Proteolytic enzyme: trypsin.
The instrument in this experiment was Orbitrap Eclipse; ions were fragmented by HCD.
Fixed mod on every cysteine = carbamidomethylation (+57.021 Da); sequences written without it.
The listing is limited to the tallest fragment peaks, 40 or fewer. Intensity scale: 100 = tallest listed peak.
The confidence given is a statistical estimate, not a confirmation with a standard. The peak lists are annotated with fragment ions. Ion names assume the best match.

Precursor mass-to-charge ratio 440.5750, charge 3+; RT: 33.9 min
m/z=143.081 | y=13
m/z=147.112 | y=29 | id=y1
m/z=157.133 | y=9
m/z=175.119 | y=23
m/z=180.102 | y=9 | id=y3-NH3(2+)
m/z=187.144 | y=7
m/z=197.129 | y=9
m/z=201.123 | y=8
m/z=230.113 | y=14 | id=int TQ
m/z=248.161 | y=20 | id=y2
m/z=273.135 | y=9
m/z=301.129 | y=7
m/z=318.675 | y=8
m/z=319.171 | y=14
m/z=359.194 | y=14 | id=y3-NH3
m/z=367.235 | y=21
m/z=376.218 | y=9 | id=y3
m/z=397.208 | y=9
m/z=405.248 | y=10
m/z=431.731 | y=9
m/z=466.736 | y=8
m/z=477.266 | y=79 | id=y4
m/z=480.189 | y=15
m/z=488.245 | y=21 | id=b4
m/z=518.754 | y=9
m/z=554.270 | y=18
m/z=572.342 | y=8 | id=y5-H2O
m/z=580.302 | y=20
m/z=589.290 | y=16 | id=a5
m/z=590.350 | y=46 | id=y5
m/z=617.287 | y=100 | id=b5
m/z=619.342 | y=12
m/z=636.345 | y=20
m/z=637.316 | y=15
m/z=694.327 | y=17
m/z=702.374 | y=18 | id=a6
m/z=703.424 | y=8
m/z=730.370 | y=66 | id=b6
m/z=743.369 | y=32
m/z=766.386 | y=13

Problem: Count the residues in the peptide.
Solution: The peptide has 11 residues.

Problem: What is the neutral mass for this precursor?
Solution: 1318.703 Da; that is (m/z − 1.00728) times 3.

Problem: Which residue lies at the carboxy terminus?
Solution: Lysine, symbol K.

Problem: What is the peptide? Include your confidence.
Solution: TRTEELITQTK [very strong]

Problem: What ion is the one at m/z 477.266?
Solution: m/z: 477.266 | Ion: y4 | Description: the last 4 residues (TQTK), charge 1+